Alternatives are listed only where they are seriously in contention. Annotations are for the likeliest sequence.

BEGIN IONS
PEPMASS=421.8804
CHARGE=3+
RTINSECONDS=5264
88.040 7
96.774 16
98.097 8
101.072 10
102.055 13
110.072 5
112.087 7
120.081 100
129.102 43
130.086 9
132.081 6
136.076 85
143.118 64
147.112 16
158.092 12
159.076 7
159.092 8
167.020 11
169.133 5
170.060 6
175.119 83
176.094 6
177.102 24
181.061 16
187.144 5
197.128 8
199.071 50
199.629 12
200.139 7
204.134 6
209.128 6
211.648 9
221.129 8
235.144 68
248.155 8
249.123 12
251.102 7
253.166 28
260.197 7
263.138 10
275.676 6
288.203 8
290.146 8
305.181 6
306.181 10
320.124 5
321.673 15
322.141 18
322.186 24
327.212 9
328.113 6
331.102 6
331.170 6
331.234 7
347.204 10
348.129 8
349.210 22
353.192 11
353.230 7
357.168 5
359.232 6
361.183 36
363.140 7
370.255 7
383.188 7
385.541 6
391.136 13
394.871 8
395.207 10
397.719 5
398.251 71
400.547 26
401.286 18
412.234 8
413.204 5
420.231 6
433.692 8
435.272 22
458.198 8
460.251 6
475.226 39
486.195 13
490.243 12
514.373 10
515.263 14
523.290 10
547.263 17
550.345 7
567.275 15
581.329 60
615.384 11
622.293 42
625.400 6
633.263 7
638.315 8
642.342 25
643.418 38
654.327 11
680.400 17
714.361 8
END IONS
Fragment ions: 175.119 y1 +R, 290.146 y2 +D, 361.183 y3 +A, 475.226 y4 +N, 622.293 y5 +F, 433.692 y7++ +PM(+15.99), 547.263 y9++ +RA, 327.212 b2 +(+57.02)-LR, 398.251 b3 +A, 199.629 b3++, 248.155 b4++ +P, 642.342 b5 +M(+15.99), 321.673 b5++, 395.207 b6++ +F, 158.092 y1-NH3, 458.198 y4-NH3, 515.263 y9-CH4SO++, 143.118 a1, 370.255 a3, 400.547 prec-CH4SO+++, 88.040 imm D, 112.087 imm R-NH3, 120.081 imm F
Candidate: (+57.02)-LRAPM(+15.99)FNADR
Match confidence: likely
Close rivals: -
Precursor neutral mass: 1262.619 Da

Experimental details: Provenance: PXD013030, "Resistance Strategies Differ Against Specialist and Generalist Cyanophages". Digestion enzyme: trypsin. Instrument and fragmentation method: Q Exactive, HCD.